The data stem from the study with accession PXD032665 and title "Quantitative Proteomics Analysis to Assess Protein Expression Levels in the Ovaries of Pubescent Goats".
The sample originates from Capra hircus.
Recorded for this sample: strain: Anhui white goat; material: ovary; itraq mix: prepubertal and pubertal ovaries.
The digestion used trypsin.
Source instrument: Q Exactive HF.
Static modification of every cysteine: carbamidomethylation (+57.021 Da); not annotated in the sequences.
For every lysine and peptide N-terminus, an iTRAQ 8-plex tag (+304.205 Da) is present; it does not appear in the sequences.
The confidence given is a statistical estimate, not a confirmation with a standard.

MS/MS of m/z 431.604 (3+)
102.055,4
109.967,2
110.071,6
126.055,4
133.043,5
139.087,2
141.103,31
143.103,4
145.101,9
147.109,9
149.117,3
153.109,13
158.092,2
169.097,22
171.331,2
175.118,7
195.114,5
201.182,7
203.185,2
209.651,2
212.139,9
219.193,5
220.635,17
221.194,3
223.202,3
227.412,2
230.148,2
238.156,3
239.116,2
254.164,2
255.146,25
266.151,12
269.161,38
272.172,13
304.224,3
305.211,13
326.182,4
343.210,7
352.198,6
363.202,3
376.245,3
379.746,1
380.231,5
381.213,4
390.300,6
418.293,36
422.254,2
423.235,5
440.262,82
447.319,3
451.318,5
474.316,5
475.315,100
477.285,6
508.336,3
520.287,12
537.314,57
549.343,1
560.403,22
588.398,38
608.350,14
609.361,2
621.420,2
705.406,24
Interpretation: LGLPAPPAPR
Estimated probability: 99%
Formula: C53[13C]7H101N16[15N]O14 | Monoisotopic mass: 1291.7919 Da | Bond coverage: 9 of 9 | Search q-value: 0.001 | Source protein: Mitochondrial amidoxime reducing component 2 (MTARC2, A0A452FHU0) | Residues: 12-21 | Precursor neutral mass: 1291.790 Da
Fragment ions: int. PA-CO = 141.103 | y1-NH3 = 158.092 | int. PA = 169.097 | y1 = 175.118 | int. PP = 195.114 | y4 2+ = 220.635 | y2-NH3 = 255.146 | int. PAP = 266.151 | y5 2+ = 269.161 | y2 = 272.172 | tag ion = 305.211 | y3-NH3 = 326.182 | y3 = 343.210 | int. PAPP = 363.202 | a1 = 390.300 | b1 = 418.293 | y4-H2O = 422.254 | y4-NH3 = 423.235 | y4 = 440.262 | a2 = 447.319 | b2 = 475.315 | y5-NH3 = 520.287 | y5 = 537.314 | a3 = 560.403 | b3 = 588.398 | y6 = 608.350 | y7 = 705.406